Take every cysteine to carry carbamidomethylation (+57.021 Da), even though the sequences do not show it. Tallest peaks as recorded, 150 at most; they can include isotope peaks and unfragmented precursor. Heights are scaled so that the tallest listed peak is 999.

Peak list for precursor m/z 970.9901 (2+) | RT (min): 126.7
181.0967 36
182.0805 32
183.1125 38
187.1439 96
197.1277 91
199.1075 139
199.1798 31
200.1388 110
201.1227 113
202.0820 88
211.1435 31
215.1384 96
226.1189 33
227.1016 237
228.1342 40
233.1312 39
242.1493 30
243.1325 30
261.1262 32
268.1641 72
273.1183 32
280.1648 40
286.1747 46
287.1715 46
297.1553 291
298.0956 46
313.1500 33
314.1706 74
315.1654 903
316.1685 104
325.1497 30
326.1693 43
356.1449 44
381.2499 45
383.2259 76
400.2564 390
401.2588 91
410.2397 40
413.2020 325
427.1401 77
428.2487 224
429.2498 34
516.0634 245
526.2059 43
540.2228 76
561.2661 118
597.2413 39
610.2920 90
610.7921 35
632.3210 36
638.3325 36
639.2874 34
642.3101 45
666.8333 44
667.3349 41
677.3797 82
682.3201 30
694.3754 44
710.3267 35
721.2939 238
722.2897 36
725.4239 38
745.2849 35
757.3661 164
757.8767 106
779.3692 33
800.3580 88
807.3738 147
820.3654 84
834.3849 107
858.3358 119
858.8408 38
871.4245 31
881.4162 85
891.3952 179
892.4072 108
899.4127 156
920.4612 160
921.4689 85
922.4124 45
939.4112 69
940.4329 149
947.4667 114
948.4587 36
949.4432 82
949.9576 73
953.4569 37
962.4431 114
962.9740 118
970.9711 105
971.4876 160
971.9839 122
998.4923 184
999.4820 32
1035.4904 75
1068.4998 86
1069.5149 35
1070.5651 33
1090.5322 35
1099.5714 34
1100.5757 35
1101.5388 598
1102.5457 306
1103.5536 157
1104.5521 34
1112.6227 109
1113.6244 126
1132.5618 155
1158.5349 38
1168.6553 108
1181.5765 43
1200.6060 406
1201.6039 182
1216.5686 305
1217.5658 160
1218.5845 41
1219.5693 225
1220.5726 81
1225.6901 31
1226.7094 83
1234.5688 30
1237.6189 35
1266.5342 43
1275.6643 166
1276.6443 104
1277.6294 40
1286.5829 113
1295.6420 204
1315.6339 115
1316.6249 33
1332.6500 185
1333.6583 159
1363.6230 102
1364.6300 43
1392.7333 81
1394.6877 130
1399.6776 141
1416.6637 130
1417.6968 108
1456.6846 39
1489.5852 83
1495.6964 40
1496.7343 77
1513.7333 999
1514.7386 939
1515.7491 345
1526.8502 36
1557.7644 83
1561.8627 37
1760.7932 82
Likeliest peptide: LSNLPTVDPIAVCHELY (0.99)
Mods: only the fixed ones; Elemental formula: C87H137N21O27S; Calculated mass: 1939.9713 Da; Error: -2.9 ppm; Share of listed intensity explained: 46%; Bonds covered: 11 of 16
Fragment ions: 182.0805: y1, 183.1125: b2-H2O, 201.1227: b2, 287.1715: a3, 297.1553: b3-H2O, 315.1654: b3, 316.1685: b3 isotope, 326.1693: int DPI, 381.2499: int PIAV, 400.2564: a4, 401.2588: a4 isotope, 410.2397: b4-H2O, 413.2020: int PTVD, 427.1401: int CHE, 428.2487: b4, 429.2498: b4 isotope, 526.2059: int VCHE, 540.2228: int CHEL, 561.2661: y4, 721.2939: y5, 725.4239: b7, 757.3661: y13^2, 820.3654: y6, 891.3952: y7, 920.4612: b9-NH3, 921.4689: b9-NH3 isotope, 1101.5388: y9, 1102.5457: y9 isotope, 1103.5536: y9 2nd isotope, 1104.5521: y9 3rd isotope, 1216.5686: y10, 1217.5658: y10 isotope, 1315.6339: y11, 1513.7333: y13, 1514.7386: y13 isotope, 1515.7491: y13 2nd isotope

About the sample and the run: Sample species: Homo sapiens. Conditions of this sample: run type: fraction series; material: cell lysate tryptic digest; method: 2D SCX-RP UHPLC-MS/MS, long gradients; fraction: SCX 20 mM salt step. Fragmentation was carried out by HCD.